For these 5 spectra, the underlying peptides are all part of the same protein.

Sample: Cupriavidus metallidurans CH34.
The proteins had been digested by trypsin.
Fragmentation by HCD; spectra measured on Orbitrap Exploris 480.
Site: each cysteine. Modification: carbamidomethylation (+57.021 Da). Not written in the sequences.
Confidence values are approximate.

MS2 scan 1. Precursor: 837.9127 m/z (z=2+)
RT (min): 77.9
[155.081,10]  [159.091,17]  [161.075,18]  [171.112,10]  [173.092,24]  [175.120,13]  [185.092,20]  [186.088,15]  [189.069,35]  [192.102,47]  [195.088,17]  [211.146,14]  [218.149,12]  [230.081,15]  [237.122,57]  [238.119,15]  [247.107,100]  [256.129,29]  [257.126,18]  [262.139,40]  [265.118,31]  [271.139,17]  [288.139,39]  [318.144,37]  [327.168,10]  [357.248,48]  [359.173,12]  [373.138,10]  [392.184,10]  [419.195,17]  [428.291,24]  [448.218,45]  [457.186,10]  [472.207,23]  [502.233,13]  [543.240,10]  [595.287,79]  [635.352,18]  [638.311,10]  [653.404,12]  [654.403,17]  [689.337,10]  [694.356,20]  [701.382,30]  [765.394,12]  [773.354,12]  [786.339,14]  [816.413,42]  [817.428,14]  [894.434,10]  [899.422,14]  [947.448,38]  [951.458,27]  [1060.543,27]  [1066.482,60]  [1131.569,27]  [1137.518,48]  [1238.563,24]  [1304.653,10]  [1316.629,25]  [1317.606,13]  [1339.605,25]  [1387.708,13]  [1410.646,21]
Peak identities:
357.248 y(3)
428.291 y(4)
701.382 y(7)
816.413 y(8)
947.448 y(9)
1060.543 y(10)
1131.569 y(11)
1316.629 y(13)
1387.708 y(14)
694.356 y(14)++
189.069 b(2)
288.139 b(3)
359.173 b(4)
161.075 a(2)
257.126 int(AGQ)
Possible identities:
* GMVAGQALMN[Deamidated]GSEAPIK | very strong

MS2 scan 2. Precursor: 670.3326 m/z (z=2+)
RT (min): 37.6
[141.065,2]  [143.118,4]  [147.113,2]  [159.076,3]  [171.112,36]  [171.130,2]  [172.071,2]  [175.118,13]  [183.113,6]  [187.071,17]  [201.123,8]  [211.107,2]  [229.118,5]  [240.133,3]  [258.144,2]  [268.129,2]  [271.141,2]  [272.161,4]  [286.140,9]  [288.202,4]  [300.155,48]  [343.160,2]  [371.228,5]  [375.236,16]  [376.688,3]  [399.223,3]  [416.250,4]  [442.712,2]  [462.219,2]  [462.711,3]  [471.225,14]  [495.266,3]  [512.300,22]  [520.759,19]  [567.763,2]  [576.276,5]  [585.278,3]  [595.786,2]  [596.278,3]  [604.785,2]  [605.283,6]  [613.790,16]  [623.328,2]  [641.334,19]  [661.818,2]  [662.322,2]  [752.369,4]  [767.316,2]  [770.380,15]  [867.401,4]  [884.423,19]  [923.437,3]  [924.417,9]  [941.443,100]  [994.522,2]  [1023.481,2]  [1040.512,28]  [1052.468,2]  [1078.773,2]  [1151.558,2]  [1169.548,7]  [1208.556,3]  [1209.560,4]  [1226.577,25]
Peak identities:
175.118 y(1)
288.202 y(2)
375.236 y(3)
512.300 y(4)
641.334 y(5)
770.380 y(6)
884.423 y(7)
442.712 y(7)++
941.443 y(8)
471.225 y(8)++
1040.512 y(9)
520.759 y(9)++
1169.548 y(10)
585.278 y(10)++
1226.577 y(11)
613.790 y(11)++
171.112 b(2)
300.155 b(3)
399.223 b(4)
1052.468 b(10)
495.266 y(4)-NH3
623.328 y(5)-H2O
752.369 y(6)-H2O
376.688 y(6)-H2O++
867.401 y(7)-NH3
923.437 y(8)-H2O
924.417 y(8)-NH3
462.219 y(8)-H2O++
462.711 y(8)-NH3++
1023.481 y(9)-NH3
1151.558 y(10)-H2O
576.276 y(10)-H2O++
1208.556 y(11)-H2O
1209.560 y(11)-NH3
604.785 y(11)-H2O++
605.283 y(11)-NH3++
143.118 a(2)
272.161 a(3)
371.228 a(4)
661.818 precursor-NH3++
159.076 int(GE-CO)
172.071 int(GN)
183.113 int(SL-H2O)
187.071 int(GE)
201.123 int(SL)
211.107 int(EV-H2O)
229.118 int(EV)
268.129 int(GEV-H2O)
271.141 int(VGN)
286.140 int(GEV)
343.160 int(GEVG)
662.322 precursor-NH3++ iso1
Possible identities:
* IGEVGNEEHSLR | very strong

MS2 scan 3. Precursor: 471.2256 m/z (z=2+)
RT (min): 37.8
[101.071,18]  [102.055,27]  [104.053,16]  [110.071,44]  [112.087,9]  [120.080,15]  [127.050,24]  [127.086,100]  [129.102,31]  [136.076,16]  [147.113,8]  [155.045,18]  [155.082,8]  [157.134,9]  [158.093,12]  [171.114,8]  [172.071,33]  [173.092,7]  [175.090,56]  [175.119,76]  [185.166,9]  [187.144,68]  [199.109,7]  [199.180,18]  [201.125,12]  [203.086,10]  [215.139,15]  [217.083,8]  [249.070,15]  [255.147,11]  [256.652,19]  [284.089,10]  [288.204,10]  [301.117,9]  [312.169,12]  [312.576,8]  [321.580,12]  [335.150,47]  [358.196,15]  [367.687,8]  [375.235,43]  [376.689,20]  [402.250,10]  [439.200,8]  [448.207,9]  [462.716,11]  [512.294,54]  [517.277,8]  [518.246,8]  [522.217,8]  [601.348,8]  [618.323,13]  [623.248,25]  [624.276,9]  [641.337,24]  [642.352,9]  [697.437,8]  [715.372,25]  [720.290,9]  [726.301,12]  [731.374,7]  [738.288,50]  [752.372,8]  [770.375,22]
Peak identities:
175.119 y(1)
288.204 y(2)
375.235 y(3)
512.294 y(4)
256.652 y(4)++
641.337 y(5)
770.375 y(6)
172.071 b(2)
301.117 b(3)
158.093 y(1)-NH3
312.169 y(5)-H2O++
752.372 y(6)-H2O
376.689 y(6)-H2O++
155.045 b(2)-NH3
284.089 b(3)-NH3
462.716 precursor-NH3++
102.055 imm(E)
110.071 imm(H)
112.087 imm(R-NH3)
Possible identities:
* GNEEHSLR | very strong

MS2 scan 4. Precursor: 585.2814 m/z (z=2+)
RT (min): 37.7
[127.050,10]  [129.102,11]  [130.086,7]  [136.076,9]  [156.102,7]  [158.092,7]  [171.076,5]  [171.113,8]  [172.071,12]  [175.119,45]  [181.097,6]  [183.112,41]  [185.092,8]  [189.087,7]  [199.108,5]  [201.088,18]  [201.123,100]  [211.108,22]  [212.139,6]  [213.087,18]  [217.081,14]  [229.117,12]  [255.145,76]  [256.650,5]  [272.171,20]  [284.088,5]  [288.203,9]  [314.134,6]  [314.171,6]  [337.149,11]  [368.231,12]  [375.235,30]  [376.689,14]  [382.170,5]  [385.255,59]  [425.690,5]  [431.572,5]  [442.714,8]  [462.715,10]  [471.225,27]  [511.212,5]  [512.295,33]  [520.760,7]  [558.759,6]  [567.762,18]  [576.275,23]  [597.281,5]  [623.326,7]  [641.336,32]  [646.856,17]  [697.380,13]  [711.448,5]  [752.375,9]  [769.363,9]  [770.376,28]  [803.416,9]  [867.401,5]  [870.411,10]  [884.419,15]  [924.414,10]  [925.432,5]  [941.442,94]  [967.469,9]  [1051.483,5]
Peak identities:
175.119 y(1)
288.203 y(2)
375.235 y(3)
512.295 y(4)
641.336 y(5)
770.376 y(6)
884.419 y(7)
442.714 y(7)++
941.442 y(8)
471.225 y(8)++
520.760 y(9)++
229.117 b(2)
158.092 y(1)-NH3
623.326 y(5)-H2O
752.375 y(6)-H2O
376.689 y(6)-H2O++
867.401 y(7)-NH3
924.414 y(8)-NH3
462.715 y(8)-NH3++
211.108 b(2)-H2O
382.170 b(4)-H2O
511.212 b(5)-H2O
201.123 a(2)
576.275 precursor-H2O++
172.071 int(GN)
Possible identities:
* EVGNEEHSLR | very strong

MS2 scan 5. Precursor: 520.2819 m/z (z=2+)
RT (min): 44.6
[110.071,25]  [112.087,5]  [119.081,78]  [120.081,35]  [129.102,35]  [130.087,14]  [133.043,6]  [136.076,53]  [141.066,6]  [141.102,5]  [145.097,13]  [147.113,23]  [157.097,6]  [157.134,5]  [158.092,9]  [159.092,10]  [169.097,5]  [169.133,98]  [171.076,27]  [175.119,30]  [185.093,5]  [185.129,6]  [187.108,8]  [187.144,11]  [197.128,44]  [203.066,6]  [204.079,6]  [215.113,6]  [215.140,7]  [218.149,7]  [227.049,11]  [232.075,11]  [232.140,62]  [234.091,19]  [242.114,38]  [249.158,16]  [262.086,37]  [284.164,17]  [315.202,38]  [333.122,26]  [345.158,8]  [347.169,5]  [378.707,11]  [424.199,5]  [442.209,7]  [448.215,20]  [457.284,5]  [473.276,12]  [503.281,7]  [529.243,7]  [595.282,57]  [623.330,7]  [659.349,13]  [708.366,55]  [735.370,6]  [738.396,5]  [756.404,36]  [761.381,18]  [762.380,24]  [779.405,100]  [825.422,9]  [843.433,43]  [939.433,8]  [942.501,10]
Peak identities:
147.113 y(1)
218.149 y(2)
315.202 y(3)
473.276 y(5)
659.349 y(6)
756.404 y(7)
378.707 y(7)++
843.433 y(8)
942.501 y(9)
197.128 b(2)
284.164 b(3)
129.102 y(1)-H2O
130.087 y(1)-NH3
738.396 y(7)-H2O
825.422 y(8)-H2O
169.133 a(2)
345.158 int(WGT)
442.209 int(PWGT)
159.092 imm(W)
Possible identities:
* PVSPWGTPAK | very strong

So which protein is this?
Large ribosomal subunit protein uL2 (rplB, Q1LI40).

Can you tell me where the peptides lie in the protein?
GMVAGQALMNGSEAPIK (110-126), IGEVGNEEHSLR (193-204), EVGNEEHSLR (195-204), GNEEHSLR (197-204), PVSPWGTPAK (246-255).

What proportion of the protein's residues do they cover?
The coverage comes to 39 of 276 residues, or 14%.